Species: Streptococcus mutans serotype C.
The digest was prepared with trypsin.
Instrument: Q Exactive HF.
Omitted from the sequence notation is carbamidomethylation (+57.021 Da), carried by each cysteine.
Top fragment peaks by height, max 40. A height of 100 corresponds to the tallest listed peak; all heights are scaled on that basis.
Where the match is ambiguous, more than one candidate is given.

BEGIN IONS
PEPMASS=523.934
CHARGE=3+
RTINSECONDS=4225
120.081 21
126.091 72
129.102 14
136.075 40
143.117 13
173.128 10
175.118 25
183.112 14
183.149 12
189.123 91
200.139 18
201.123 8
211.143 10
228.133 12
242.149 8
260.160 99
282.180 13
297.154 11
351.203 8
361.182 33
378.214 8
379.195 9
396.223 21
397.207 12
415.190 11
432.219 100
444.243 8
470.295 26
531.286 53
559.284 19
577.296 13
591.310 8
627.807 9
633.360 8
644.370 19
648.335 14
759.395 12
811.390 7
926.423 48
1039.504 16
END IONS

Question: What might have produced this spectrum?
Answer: KSDIFGYDLVAGER
Probability: 99%
Other candidates: -

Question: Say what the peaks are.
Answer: 175.118: y1 +R | 361.182: y3 +GE | 432.219: y4 +A | 531.286: y5 +V | 644.370: y6 +L | 759.395: y7 +D | 444.243: b4 | 591.310: b5 +F | 648.335: b6 +G | 811.390: b7 +Y | 926.423: b8 +D | 1039.504: b9 +L | 415.190: y4-NH3 | 228.133: int VAG | 120.081: imm F | 136.075: imm Y

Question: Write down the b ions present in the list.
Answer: b4, b5, b6, b7, b8 and b9.